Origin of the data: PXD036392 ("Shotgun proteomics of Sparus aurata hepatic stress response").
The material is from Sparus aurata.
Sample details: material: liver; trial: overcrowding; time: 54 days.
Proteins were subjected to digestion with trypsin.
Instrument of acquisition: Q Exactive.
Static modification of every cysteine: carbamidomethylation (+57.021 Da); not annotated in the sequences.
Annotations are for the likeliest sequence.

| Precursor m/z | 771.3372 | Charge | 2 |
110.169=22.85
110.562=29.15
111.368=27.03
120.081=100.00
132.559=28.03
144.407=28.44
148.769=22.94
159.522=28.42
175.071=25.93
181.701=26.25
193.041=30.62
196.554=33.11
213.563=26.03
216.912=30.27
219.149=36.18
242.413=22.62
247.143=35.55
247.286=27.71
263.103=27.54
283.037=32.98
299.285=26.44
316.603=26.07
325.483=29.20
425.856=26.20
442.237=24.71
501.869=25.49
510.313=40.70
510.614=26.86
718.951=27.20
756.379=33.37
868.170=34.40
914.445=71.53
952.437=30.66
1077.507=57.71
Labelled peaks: y4+ (510.313), y6+ (756.379), y8+ (914.445), y9+ (1077.507), a2+ (175.071), imm F (120.081)
Likeliest peptide: DSFDYGTMDHVVR
Estimated probability: 90%
Modifications: none
Chemical formula: C66H96N18O23S
Explained intensity: 29%
Bonds covered: 4 of 12
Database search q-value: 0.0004
Source protein: NAD(P) transhydrogenase, mitochondrial (NNT, A0A671Y162)
Position in protein: 413-425
Taxon: Sparus aurata